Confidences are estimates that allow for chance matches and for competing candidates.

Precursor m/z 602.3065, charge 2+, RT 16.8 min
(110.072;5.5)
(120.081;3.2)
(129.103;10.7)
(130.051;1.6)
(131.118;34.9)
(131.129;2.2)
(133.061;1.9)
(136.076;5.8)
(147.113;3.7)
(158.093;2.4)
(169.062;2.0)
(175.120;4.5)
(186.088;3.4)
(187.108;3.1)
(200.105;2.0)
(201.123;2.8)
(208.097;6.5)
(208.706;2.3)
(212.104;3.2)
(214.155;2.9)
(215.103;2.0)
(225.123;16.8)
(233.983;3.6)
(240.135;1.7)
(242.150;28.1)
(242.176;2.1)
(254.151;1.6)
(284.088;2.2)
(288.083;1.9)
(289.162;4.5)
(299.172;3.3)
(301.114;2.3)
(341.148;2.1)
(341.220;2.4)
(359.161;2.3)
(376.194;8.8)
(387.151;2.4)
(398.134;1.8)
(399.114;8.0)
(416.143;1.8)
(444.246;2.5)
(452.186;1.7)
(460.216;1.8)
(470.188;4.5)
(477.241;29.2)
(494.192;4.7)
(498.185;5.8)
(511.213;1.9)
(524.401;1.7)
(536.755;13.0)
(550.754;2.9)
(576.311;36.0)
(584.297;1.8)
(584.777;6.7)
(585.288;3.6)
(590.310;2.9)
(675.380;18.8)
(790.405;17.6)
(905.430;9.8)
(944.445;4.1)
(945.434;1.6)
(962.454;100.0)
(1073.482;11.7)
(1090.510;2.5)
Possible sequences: {"LQGDDVVTSGGR": "confident, 99%"}
Modified residues: none
Theoretical neutral mass: 1202.5891 Da
Explained intensity: 69%
Cleavages seen: 10 of 11
Measured neutral mass: 1202.598 Da
Ions assigned: 158.093 y1-NH3, 175.120 y1, 186.088 int. QG, 187.108 int. DV-CO, 201.123 int. VT, 214.155 a2, 215.103 int. DV, 225.123 b2-NH3, 242.150 b2, 288.083 int. GDD, 289.162 y3, 299.172 b3, 301.114 int. QGD, 376.194 y4, 387.151 int. GDDV, 416.143 int. QGDD, 460.216 y5-NH3, 477.241 y5, 511.213 b5-H2O, 536.755 y11-H2O 2+, 576.311 y6, 675.380 y7, 790.405 y8, 905.430 y9, 944.445 y10-H2O, 945.434 y10-NH3, 962.454 y10, 1073.482 y11-NH3, 1090.510 y11

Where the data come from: Digestion enzyme: trypsin. Run on Q Exactive, fragmented with HCD.